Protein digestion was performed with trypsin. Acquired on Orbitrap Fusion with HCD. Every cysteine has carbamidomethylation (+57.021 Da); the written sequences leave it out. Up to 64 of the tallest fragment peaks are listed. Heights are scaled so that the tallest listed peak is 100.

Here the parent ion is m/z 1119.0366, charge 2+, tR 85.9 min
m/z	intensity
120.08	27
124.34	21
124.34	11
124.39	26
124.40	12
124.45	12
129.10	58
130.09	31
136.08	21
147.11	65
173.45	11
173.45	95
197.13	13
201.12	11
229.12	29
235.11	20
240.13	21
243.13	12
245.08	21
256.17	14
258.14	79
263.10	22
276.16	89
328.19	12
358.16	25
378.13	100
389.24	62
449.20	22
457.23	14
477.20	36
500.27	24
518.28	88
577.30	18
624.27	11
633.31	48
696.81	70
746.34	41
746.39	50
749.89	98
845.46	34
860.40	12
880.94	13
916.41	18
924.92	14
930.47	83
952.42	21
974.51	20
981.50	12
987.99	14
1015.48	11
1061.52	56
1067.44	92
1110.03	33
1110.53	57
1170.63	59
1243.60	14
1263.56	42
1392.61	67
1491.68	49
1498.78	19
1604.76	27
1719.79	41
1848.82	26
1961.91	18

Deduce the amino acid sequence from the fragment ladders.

Precursor: m/z 1119.0366; charge: 2+; neutral mass: 2236.059 Da.

y ions, from the C-terminus, starting at water plus a proton (19.018):
y1 147.11: +128.09 = K
y2 276.16: +129.05 = E
y3 389.24: +113.08 = L/I
y4 518.28: +129.04 = E
y5 633.31: +115.03 = D
y6 746.39: +113.08 = L/I
y7 845.46: +99.07 = V
y8 974.51: +129.05 = E
y10 1170.63: +196.12 = a gap that fits P + V (order open)
y? 1498.78: +328.15 = residues left unassigned
Last y -> MH+ (whole peptide): 738.29 = residues left unassigned

The b-ion series, read from the N-terminus, with a start of 1.007 (one proton):
b2 263.10: +262.09 = a gap that fits D + F, or M + M (order open)
b3 378.13: +115.03 = D
b4 477.20: +99.07 = V
b5 624.27: +147.07 = F
b? 952.42: +328.15 = residues left unassigned
b? 1067.44: +115.02 = D
b? 1263.56: +196.12 = a gap that fits P + V (order open)
b? 1392.61: +129.05 = E
b? 1491.68: +99.07 = V
b? 1604.76: +113.08 = L/I
b? 1719.79: +115.03 = D
b? 1848.82: +129.03 = E
b? 1961.91: +113.09 = L/I
Delta (MH+ - H2O - last b): 257.15 = a gap that fits E + K, or R + T (order open)

Between the cleavages of b 624.27 and y 1498.78, by the precursor mass: 115.02 = D
Between the cleavages of b 952.42 and y 1498.78, by the precursor mass: 213.13 = a gap that fits G + R, or N + V (order open)

The steps fix (262.09 Da)DVFD(213.13 Da)D(196.12 Da)EVLDELEK, where a mass stands for residues that they leave open. L is written for L/I.

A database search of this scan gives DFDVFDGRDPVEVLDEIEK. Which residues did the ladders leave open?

262.09: DF, 262.095 by calculation
213.13: GR, 213.123 by calculation
196.12: PV, 196.121 by calculation
Calculated mass 2236.054 Da; observed 2236.059 Da.

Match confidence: 99%
Identified fragments: 120.08 (imm F) | 129.10 (y(1)-H2O) | 130.09 (y(1)-NH3) | 147.11 (y(1)) | 197.13 (int(PV)) | 201.12 (int(VE-CO)) | 229.12 (int(VE)) | 235.11 (a(2)) | 243.13 (int(EI)) | 245.08 (int(DE)) | 258.14 (y(2)-H2O) | 263.10 (b(2)) | 276.16 (y(2)) | 328.19 (int(VEV)) | 358.16 (int(LDE)) | 378.13 (b(3)) | 389.24 (y(3)) | 449.20 (a(4)) | 457.23 (int(EVLD)) | 477.20 (b(4)) | 500.27 (y(4)-H2O) | 518.28 (y(4)) | 577.30 (y(10)-NH3++) | 624.27 (b(5)) | 633.31 (y(5)) | 696.81 (b(12)++) | 746.34 (b(13)++) | 746.39 (y(6)) | 749.89 (y(13)++) | 845.46 (y(7)) | 860.40 (b(15)++) | 880.94 (y(15)++) | 924.92 (b(16)++) | 930.47 (y(16)++) | 952.42 (b(8)) | 974.51 (y(8)) | 987.99 (y(17)++) | 1061.52 (y(18)++) | 1067.44 (b(9)) | 1110.03 (precursor-H2O++) | 1110.53 (precursor-NH3++) | 1170.63 (y(10)) | 1263.56 (b(11)) | 1392.61 (b(12)) | 1491.68 (b(13)) | 1498.78 (y(13)) | 1604.76 (b(14)) | 1719.79 (b(15)) | 1848.82 (b(16)) | 1961.91 (b(17))